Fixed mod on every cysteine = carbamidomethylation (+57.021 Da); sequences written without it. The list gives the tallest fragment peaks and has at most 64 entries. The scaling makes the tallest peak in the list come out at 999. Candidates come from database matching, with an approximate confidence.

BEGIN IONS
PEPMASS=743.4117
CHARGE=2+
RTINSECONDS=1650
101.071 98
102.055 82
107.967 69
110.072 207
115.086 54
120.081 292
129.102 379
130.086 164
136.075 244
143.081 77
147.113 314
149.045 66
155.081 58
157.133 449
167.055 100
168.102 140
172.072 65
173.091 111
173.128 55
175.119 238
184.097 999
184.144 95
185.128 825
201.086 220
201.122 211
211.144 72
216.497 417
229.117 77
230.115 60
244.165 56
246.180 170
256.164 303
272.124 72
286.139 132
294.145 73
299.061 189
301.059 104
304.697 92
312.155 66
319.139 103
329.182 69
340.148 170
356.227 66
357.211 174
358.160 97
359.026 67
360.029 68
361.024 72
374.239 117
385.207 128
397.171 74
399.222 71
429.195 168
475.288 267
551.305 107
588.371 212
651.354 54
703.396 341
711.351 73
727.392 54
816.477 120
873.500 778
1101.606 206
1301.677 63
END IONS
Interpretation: LAAEK[+100.0160]GIDLTQVK
P(correct): 0.99
Calculated mass: 1484.8086 Da | Matched intensity: 62% | Backbone bonds with an ion: 11 of 12 | Protein's organism: Mus musculus | Precursor neutral mass: 1484.809 Da
Peak assignments:
185.128  b2
873.500  y8
157.133  a2
129.102  y1-H2O
703.396  y6
147.113  y1
256.164  b3
475.288  y4
201.086  internal AE
588.371  y5
201.122  internal ID-CO
1101.606  y9
357.211  y3-NH3
340.148  internal EK[+100.0160]-H2O
246.180  y2
429.195  internal AEK[+100.0160]
130.086  y1-NH3
286.139  internal K[+100.0160]G
385.207  b4
816.477  y7
374.239  y3
173.091  internal AE-CO
551.305  y9++
101.071  Q immonium
358.160  internal EK[+100.0160]
102.055  E immonium
143.081  internal AA
229.117  internal ID
272.124  internal AAE
399.222  internal K[+100.0160]GI
329.182  internal TQV
356.227  y3-H2O
1301.677  y11
230.115  internal TQ
115.086  internal AA-CO
651.354  y11++

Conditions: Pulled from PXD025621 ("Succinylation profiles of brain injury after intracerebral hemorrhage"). organism=Mus musculus. Sample conditions: strain: C57BL/6; material: brain tissue; treatment: sham (saline injection); time: 3 days after surgery; extract: succinyllysine-enriched peptides. Digestion enzyme: trypsin. Fragmentation was carried out by HCD, with Q Exactive HF as the instrument.